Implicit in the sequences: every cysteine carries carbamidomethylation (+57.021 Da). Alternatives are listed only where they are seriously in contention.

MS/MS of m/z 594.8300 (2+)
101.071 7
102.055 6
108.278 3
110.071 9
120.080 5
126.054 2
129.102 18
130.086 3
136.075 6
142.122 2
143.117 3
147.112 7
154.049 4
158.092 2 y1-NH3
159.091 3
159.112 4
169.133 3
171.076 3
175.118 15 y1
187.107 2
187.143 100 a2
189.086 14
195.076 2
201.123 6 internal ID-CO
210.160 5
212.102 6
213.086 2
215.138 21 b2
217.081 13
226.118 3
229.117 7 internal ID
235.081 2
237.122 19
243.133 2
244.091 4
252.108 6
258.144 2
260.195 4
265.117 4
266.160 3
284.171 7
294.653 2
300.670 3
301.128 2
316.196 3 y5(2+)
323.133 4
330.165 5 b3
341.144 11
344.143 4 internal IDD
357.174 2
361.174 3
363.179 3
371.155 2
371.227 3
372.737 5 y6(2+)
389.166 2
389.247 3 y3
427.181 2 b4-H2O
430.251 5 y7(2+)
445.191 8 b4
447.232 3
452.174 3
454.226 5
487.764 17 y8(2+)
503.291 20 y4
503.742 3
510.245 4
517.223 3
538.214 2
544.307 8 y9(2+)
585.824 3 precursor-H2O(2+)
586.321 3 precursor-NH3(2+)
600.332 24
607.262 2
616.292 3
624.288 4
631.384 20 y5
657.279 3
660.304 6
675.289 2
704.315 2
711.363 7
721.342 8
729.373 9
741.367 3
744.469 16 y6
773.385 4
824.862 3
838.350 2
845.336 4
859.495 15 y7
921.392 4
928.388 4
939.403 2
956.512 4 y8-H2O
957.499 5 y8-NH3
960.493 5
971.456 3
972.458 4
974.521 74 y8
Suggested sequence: TIDDLKNTIR
Match probability: 99%
Modifications: none
Error: -4.7 ppm
Intensity explained: 51%
Cleavages seen: 8 of 9
Precursor neutral mass: 1187.645 Da
Order not fixed by the main ion series: T8-I9
Likely interfering peptide: NHHAGVICERPGVNDPNFGMR/4 at m/z 595.03, with b2 252.108, y3 363.179, b3 389.166, y4 510.245, b5 517.223, b6 616.292, y5 624.288, y6 721.342, b7 729.373

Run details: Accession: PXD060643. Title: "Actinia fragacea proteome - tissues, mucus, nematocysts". The sample under study is from Actinia fragacea. The sample: extract: SDT buffer protein extract, trypsin digest. Cleavage enzyme: trypsin. Spectra were acquired by HCD fragmentation; the instrument was Q Exactive HF.